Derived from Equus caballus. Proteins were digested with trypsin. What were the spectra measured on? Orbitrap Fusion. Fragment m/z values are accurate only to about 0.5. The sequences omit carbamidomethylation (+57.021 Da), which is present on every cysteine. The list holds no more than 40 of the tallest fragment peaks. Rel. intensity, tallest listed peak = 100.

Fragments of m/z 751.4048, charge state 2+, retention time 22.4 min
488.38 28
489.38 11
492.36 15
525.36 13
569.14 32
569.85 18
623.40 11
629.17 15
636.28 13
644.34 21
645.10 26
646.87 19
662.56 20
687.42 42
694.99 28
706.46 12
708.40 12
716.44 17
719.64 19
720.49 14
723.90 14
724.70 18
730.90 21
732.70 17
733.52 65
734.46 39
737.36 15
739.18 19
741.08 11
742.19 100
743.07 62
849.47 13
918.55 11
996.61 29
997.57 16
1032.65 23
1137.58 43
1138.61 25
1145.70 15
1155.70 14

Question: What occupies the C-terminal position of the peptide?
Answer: Lysine [K].

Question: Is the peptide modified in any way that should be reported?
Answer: No.

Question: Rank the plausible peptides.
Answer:
1. LNELNQKWESLK, 99%

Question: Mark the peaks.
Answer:
* 644.34 = y5-H2O+
* 662.56 = y5+
* 694.99 = y11++
* 742.19 = parent-H2O++
* 918.55 = y7+
* 1032.65 = y8+
* 1137.58 = b9-H2O+
* 1138.61 = b9-H2O+ 13C
* 1145.70 = y9+
* 1155.70 = b9+

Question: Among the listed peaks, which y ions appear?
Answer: y5, y7, y8, y9 and y11.